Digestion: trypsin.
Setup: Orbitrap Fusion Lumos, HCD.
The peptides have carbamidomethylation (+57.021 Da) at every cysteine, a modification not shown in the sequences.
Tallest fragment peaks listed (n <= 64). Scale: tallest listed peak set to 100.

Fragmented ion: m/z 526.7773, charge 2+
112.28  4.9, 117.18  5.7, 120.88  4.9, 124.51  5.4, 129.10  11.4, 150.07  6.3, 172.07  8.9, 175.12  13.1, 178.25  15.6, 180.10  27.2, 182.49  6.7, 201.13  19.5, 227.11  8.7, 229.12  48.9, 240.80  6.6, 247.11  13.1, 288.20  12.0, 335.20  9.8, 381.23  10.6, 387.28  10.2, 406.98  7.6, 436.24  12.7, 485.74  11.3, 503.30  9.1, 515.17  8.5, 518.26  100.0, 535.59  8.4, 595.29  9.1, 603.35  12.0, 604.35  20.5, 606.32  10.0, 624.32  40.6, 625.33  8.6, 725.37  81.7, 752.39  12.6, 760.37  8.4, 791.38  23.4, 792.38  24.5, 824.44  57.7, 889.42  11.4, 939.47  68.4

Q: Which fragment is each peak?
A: y3+ +TSK = 335.20 | y4+ +T = 436.24 | y6+ +ST = 624.32 | y7+ +T = 725.37 | y8+ +V = 824.44 | y9+ +D = 939.47 | b2+ +ID = 229.12 | y1-H2O+ = 129.10 | y6-H2O+ = 606.32 | a2+ = 201.13 | parent-NH3++ = 518.26

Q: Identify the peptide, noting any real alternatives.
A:
- IDVTSTTTSK, 99%

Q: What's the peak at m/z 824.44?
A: What appears at m/z 824.44 is y8+, namely the last 8 residues (VTSTTTSK), charge 1+.